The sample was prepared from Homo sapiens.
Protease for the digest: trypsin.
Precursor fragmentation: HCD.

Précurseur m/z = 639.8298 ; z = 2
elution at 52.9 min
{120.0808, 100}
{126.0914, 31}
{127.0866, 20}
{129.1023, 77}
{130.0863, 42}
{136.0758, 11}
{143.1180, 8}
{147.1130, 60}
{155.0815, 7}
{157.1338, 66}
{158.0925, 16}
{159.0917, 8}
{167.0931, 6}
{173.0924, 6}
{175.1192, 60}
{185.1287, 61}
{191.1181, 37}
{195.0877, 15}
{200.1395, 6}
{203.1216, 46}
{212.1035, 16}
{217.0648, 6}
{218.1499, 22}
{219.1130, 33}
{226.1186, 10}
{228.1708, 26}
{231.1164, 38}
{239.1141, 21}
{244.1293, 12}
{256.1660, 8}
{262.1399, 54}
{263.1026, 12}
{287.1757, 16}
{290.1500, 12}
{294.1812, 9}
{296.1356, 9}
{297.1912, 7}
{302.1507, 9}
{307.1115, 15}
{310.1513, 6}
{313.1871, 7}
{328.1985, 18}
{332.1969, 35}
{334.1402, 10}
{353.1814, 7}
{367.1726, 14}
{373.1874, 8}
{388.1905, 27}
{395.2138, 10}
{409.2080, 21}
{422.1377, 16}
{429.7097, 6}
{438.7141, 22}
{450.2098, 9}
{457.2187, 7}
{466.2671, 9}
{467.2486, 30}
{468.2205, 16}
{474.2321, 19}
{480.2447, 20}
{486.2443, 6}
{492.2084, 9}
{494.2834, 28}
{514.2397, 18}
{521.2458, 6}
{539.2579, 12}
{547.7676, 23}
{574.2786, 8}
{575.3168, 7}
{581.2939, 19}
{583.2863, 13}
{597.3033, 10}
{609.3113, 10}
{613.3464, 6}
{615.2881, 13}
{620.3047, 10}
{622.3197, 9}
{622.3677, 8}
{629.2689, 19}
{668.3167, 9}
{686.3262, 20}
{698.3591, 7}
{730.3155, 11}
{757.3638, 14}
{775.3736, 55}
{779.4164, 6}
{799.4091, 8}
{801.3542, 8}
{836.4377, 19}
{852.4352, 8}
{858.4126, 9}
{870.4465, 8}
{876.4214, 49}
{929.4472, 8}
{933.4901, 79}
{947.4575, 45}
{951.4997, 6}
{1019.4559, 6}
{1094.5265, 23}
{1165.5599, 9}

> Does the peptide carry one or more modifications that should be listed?
No modifications to list.

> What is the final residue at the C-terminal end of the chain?
Lysine [K].

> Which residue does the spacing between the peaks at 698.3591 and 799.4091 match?
The two peaks differ by 101.0500; this matches threonine (T), residue mass 101.0477.

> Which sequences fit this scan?
#1 LAFATHGTAFDK | confident, 99%

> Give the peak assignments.
147.11	y1
262.14	y2
409.21	y3
480.24	y4
581.29	y5
775.37	y7
388.19	y7^2+
876.42	y8
438.71	y8^2+
947.46	y9
474.23	y9^2+
1094.53	y10
547.77	y10^2+
1165.56	y11
583.29	y11^2+
185.13	b2
332.20	b3
698.36	b7
799.41	b8
870.45	b9
129.10	y1-H2O
130.09	y1-NH3
244.13	y2-H2O
620.30	y6-H2O
757.36	y7-H2O
858.41	y8-H2O
429.71	y8-H2O^2+
929.45	y9-H2O
539.26	y10-NH3^2+
574.28	y11-H2O^2+
852.44	b9-H2O
157.13	a2
155.08	int AT-H2O
167.09	int HG-CO
173.09	int AT
191.12	int AF-CO
195.09	int HG
219.11	int AF
239.11	int TH
263.10	int FD
290.15	int AFA
296.14	int THG
310.15	int ATH
334.14	int AFD
367.17	int ATHG
457.22	int FATH
120.08	imm F

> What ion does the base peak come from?
What appears at m/z 120.0808 is imm F, namely the immonium ion of phenylalanine.

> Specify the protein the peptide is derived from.
Disks large homolog 5 (DLG5, Q8TDM6), residues 167 to 178.

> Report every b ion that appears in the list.
b2, b3, b7, b8 and b9.

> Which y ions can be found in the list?
y1, y2, y3, y4, y5, y7, y8, y9, y10 and y11.